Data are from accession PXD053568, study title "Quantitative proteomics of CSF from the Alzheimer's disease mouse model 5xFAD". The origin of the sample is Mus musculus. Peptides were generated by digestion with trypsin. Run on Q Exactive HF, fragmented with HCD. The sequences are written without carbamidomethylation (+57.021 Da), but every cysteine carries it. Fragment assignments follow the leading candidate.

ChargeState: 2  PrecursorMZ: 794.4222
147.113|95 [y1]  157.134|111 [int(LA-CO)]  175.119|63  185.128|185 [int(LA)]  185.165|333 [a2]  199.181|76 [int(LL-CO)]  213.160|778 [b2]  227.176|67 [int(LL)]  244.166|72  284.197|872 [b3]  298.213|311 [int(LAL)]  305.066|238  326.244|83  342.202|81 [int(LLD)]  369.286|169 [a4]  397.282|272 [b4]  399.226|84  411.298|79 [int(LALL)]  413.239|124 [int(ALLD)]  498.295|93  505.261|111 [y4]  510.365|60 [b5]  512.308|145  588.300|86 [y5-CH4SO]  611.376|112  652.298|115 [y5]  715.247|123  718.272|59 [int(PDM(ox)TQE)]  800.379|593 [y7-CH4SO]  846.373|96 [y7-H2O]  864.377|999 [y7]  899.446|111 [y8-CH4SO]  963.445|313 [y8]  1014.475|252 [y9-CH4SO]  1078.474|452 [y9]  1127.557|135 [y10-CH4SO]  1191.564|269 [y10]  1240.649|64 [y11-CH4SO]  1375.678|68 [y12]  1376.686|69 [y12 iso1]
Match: VLALLDVPDM(ox)TQEK
Assignment confidence: confident
Modified residues: oxidation on M10; Elemental formula: C69H118N16O24S; Intensity explained: 88%; Backbone bonds with an ion: 9 of 13; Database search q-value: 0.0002; Observed mass: 1586.830 Da